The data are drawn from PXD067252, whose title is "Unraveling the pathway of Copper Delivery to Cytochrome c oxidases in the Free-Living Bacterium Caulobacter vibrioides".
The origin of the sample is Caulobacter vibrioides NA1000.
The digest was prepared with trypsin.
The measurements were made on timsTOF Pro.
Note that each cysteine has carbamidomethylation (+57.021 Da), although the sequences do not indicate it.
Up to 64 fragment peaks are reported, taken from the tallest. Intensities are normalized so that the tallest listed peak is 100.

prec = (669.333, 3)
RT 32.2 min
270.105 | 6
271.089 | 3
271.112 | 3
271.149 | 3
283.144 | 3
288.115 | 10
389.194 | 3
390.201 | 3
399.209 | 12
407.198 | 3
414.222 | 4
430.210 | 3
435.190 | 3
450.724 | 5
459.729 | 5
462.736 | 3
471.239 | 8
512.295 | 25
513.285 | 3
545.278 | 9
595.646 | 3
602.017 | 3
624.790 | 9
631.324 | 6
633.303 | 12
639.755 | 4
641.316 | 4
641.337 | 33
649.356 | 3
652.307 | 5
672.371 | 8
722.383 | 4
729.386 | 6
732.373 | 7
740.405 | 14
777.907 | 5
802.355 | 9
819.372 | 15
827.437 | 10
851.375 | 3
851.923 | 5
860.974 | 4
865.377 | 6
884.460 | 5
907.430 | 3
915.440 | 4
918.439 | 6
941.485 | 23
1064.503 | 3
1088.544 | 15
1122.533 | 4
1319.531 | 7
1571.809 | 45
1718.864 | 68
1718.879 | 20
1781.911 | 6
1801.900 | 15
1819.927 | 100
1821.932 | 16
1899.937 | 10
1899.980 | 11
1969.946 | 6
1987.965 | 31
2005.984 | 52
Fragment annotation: 399.209 -> y3 +HSR, 512.295 -> y4 +L, 641.337 -> y5 +E, 740.405 -> y6 +V, 827.437 -> y7 +S, 414.222 -> y7²⁺, 884.460 -> y8 +G, 941.485 -> y9 +G, 471.239 -> y9²⁺, 1088.544 -> y10 +F, 672.371 -> y12²⁺ +RV, 729.386 -> y13²⁺ +N, 1571.809 -> y14 +N, 1718.879 -> y15 +F, 1819.927 -> y16 +T, 288.115 -> b3 +DAT, 435.190 -> b4 +F, 819.372 -> b7 +NNR, 918.439 -> b8 +V, 459.729 -> b8²⁺, 1122.533 -> b10 +FG, 722.383 -> y6-H2O, 462.736 -> y9-NH3²⁺, 777.907 -> y14-NH3²⁺, 1801.900 -> y16-H2O, 270.105 -> b3-H2O, 802.355 -> b7-NH3, 450.724 -> b8-H2O²⁺, 624.790 -> b12-H2O²⁺, 907.430 -> b17-H2O²⁺, 2005.984 -> precursor, 271.149 -> int(NR)
Proposed peptides:
* DATFNNRVFGGSVELHSR - 0.99
Chemical formula: C86H132N28O28
Calculated monoisotopic mass: 2004.9766 Da
Cleavages seen: 14 of 17
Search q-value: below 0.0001
Source protein: TonB-dependent outer membrane channel HutA (hutA, A0A0H3CA06)
Position in protein: 357-374
Taxon: Caulobacter vibrioides
Stretches of unproven order: D1-A2, H16-R18